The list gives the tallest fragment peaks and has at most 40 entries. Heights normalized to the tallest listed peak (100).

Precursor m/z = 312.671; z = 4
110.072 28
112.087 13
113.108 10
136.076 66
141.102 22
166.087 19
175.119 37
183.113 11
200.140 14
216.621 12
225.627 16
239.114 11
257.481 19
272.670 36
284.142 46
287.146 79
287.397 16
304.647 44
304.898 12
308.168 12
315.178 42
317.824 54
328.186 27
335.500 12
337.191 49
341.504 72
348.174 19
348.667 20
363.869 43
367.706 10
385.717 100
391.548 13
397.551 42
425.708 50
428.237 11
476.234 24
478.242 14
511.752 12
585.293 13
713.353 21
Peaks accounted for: 112.09: immonium R-NH3, 136.08: immonium Y, 175.12: y1, 257.48: y6³⁺, 272.67: y4²⁺, 308.17: prec-H2O⁴⁺, 315.18: b3, 328.19: y5-H2O²⁺, 337.19: y5²⁺, 363.87: y8³⁺, 385.72: y6²⁺, 397.55: y9³⁺, 428.24: y3-NH3, 478.24: b4
Assignment: GTRYPEVNRR
Chance of being right: 99%
Also possible: n/a
Elemental formula: C52H86N20O16
Monoisotopic mass: 1246.6531 Da
Backbone bonds with an ion: 7 of 9
Source protein: Death domain-associated protein 6 (DAXX, Q9UER7)
Species: Homo sapiens
Measured neutral mass: 1246.655 Da
Order not shown by the fragments: V7-R9

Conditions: The sample analysed here came from Homo sapiens. Conditions of this sample: strain: U2OS; material: cells; method: Q Exactive HF; fraction: F5. The enzyme used for digestion was trypsin. The peptide ions were fragmented by HCD.